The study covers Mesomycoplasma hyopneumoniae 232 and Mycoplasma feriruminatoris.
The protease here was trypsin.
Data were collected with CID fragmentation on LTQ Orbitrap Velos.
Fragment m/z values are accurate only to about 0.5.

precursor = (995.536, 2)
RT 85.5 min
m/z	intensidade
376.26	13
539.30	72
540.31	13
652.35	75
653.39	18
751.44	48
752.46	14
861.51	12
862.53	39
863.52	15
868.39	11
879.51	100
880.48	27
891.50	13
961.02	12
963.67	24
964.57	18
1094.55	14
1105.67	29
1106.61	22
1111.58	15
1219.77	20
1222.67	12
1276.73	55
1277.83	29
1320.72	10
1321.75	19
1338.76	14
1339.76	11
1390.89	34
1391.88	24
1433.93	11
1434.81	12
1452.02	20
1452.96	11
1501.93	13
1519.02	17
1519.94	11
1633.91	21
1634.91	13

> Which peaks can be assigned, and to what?
y3 +QTK (376.26) | y4 +Y (539.30) | y5 +I (652.35) | y6 +V (751.44) | y7 +Q (879.51) | y9 +LI (1105.67) | y10 +N (1219.77) | y11 +G (1276.73) | y12 +N (1390.89) | y13 +Q (1519.02) | y14 +D (1633.91) | b11 (1111.58) | b13 +QV (1338.76) | y7-H2O (861.51) | y7-NH3 (862.53) | b9-NH3 (868.39) | b11-NH3 (1094.55) | b12-NH3 (1222.67) | b13-H2O (1320.72) | b13-NH3 (1321.75) | b14-NH3 (1434.81) | y4 M+1 (540.31) | y5 M+1 (653.39) | y6 M+1 (752.46) | y7-NH3 M+1 (863.52) | y7 M+1 (880.48) | y9 M+1 (1106.61) | y11 M+1 (1277.83) | b13 M+1 (1339.76) | y12 M+1 (1391.88) | y13 M+1 (1519.94) | y14 M+1 (1634.91)

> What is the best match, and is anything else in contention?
{"IGSVDQNGNLIQVIYQTK": "99%"}

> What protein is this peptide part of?
Uncharacterized protein (mhp385, Q600R9, Mesomycoplasma hyopneumoniae), residues 790 to 807.

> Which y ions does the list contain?
y3, y4, y5, y6, y7, y9, y10, y11, y12, y13 and y14.

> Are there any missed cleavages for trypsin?
None.

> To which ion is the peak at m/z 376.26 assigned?
Ion: y3. m/z: 376.26. Corresponds to the last 3 residues (QTK), charge 1+.